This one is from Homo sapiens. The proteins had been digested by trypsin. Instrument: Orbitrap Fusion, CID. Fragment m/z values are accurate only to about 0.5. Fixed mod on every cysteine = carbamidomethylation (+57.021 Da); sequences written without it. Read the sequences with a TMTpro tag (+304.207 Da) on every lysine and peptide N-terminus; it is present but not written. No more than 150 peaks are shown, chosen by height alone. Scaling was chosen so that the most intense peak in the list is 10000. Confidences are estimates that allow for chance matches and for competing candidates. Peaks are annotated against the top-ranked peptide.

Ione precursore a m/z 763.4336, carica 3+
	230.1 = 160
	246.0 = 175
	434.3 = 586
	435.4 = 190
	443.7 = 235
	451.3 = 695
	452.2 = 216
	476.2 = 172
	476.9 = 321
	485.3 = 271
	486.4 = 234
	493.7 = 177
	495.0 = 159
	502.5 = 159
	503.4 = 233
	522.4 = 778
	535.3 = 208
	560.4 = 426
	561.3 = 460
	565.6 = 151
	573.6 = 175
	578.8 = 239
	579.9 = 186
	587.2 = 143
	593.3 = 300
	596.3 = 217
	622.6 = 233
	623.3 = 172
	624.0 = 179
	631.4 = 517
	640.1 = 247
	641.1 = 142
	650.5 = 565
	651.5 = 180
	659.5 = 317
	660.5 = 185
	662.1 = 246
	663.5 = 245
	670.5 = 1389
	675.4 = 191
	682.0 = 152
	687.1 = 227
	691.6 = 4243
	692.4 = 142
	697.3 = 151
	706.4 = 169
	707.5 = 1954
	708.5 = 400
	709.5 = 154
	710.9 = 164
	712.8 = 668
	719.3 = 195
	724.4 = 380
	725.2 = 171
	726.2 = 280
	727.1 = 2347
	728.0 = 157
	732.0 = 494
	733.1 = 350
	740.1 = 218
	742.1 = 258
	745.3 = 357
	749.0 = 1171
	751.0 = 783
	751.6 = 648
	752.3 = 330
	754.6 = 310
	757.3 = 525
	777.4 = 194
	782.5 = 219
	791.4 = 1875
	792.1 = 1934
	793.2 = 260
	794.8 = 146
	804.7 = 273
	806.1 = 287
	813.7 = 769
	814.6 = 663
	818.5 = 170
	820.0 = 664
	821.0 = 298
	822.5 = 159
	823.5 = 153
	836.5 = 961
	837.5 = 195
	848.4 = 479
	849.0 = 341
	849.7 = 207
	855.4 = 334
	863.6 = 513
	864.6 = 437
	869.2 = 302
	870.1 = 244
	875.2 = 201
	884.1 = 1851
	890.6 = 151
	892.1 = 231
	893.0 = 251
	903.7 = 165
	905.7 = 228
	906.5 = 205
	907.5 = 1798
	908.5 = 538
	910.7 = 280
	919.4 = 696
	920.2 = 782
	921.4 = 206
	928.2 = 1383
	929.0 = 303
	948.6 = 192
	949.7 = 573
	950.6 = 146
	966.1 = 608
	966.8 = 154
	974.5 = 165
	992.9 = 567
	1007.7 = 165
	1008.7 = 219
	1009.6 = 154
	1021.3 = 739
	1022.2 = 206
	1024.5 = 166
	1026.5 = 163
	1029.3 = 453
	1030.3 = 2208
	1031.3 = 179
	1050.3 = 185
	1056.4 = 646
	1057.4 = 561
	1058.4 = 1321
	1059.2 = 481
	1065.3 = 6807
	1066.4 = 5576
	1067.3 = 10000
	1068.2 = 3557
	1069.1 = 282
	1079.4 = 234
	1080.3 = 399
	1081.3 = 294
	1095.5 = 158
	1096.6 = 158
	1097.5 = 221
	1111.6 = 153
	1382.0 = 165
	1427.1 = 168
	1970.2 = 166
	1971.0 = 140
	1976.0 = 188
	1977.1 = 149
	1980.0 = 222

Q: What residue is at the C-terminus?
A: K, that is, lysine.

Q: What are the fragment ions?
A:
451.3: y1 +K
522.4: y2 +A
593.3: y3 +A
650.5: y4 +G
707.5: y5 +G
836.5: y6 +E
949.7: y7 +L
691.6: y8²⁺ +K
749.0: y9²⁺ +D
813.7: y10²⁺ +E
928.2: y12²⁺ +TQ
535.3: b2 +ET
663.5: b3 +Q
907.5: b5 +ED
670.5: b6²⁺ +K
727.1: b7²⁺ +L
791.4: b8²⁺ +E
820.0: b9²⁺ +G
848.4: b10²⁺ +G
884.1: b11²⁺ +A
452.2: y1+i
651.5: y4+i
708.5: y5+i
837.5: y6+i
908.5: b5+i
950.6: y7+i

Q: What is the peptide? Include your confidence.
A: ETQEDKLEGGAAK
ID confidence: 0.99

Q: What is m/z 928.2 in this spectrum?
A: m/z 928.2, ion y12²⁺, the last 12 residues (TQEDKLEGGAAK), charge 2+.

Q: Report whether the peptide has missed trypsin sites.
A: Missed cleavages: 1; C-terminal to K6.

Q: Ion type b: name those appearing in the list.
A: b2, b3, b5, b6, b7, b8, b9, b10 and b11.